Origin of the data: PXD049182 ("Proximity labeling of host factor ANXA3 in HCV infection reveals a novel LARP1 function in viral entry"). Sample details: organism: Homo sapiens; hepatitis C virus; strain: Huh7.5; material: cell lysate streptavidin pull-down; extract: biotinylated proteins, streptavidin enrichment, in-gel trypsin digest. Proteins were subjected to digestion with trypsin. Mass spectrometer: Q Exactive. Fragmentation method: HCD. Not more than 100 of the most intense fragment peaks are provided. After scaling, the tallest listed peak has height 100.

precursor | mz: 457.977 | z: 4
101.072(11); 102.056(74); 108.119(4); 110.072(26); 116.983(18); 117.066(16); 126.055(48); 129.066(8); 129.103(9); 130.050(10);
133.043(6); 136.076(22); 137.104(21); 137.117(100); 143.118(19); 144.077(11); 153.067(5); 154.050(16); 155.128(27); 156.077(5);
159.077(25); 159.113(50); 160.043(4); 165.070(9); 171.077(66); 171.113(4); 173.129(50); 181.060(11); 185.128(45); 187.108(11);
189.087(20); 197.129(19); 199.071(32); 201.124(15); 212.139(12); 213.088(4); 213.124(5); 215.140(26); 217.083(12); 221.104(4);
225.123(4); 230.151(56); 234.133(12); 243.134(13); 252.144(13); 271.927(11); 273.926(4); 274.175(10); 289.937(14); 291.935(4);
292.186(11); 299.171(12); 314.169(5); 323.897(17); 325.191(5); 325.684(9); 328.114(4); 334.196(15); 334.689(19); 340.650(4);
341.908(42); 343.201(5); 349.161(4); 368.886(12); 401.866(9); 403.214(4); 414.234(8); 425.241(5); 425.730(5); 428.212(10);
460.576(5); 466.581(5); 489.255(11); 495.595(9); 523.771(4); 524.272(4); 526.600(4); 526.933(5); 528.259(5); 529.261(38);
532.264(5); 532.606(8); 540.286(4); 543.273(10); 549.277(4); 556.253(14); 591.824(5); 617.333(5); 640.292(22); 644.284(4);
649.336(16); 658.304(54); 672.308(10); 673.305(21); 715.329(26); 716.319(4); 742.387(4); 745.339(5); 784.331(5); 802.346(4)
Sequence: ESESVDK[Label:13C(6)15N(2)]VM[Oxidation]DQK[Label:13C(6)15N(2)]EHK[Label:13C(6)15N(2)] [fairly confident]
Elemental formula: C55[13C]18H121N15[15N]6O30S; Theoretical neutral mass: 1827.8735 Da; Observed mass: 1827.879 Da; Order taken from the database: E1-S2, S4-V5, V8-D10, Q11-E13
Assignments: [(137.117, "y1-H2O"), (102.056, "a1"), (199.071, "b2-H2O"), (155.128, "y1"), (110.072, "H immonium"), (189.087, "a2"), (334.689, "y5-NH3^2"), (649.336, "y10^2"), (334.196, "y5-H2O^2"), (217.083, "b2"), (292.186, "y2"), (101.072, "Q immonium"), (274.175, "y2-H2O"), (617.333, "y10-CH4SO^2"), (343.201, "y5^2"), (591.824, "y9^2"), (742.387, "y12^2"), (403.214, "y3-H2O"), (328.114, "b3-H2O"), (524.272, "y8^2 iso1"), (523.771, "y8^2")]